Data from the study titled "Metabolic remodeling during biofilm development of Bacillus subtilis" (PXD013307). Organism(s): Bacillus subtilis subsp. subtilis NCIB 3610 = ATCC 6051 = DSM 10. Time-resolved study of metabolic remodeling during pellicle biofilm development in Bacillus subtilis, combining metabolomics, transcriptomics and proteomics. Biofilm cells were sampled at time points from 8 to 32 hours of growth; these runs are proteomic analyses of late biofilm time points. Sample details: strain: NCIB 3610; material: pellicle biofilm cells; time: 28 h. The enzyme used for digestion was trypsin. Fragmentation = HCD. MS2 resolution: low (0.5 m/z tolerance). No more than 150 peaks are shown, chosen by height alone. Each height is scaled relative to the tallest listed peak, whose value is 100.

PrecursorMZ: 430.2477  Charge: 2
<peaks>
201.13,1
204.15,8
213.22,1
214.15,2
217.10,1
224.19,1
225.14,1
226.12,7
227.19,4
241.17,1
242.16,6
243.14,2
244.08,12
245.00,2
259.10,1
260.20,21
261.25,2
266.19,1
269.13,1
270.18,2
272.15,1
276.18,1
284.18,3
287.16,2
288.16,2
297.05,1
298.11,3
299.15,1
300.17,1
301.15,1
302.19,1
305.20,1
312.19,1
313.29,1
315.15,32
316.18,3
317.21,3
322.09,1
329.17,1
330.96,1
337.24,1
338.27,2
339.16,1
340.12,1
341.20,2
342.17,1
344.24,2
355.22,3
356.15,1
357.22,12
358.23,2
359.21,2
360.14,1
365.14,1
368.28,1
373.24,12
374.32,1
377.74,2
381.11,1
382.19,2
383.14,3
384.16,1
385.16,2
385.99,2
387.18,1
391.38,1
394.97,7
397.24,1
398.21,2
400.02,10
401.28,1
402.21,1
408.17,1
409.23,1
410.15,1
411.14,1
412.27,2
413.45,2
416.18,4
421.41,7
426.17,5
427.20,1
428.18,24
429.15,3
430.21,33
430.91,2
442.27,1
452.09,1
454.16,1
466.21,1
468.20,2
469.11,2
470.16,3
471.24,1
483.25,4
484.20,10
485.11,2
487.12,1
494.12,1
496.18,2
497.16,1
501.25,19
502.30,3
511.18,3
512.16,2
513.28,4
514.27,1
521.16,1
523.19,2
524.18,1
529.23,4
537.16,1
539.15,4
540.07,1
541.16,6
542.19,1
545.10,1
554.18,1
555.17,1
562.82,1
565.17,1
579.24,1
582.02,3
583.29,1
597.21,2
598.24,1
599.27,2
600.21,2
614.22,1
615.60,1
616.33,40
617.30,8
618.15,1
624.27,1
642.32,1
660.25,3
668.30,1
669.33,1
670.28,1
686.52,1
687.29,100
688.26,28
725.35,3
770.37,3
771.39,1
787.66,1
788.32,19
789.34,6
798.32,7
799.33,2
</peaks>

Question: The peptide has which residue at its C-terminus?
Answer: Lysine, i.e. K.

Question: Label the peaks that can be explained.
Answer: y2 (260.20); y3 (373.24); y4 (501.25); y5 (616.33); y6 (687.29); y7 (788.32); b3 (244.08); y2-H2O (242.16); y3-H2O (355.22); y4-NH3 (484.20); y5-NH3 (599.27); y7-H2O (770.37); b3-H2O (226.12); b5-NH3 (470.16); y3-H2O iso1 (356.15); y3 iso1 (374.32); b5-NH3 iso1 (471.24); y4-NH3 iso1 (485.11); y4 iso1 (502.30); y5 iso1 (617.30); y6 iso1 (688.26); y7-H2O iso1 (771.39); y7 iso1 (789.34)

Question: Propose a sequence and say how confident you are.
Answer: ATADQLLK (very strong, 99%)

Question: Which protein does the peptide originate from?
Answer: Iron uptake system component EfeM (efeM, P39596), residues 246 to 253.

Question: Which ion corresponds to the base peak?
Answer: The peak at m/z 687.29 is the ion y6, which here means the last 6 residues (ADQLLK), charge 1+.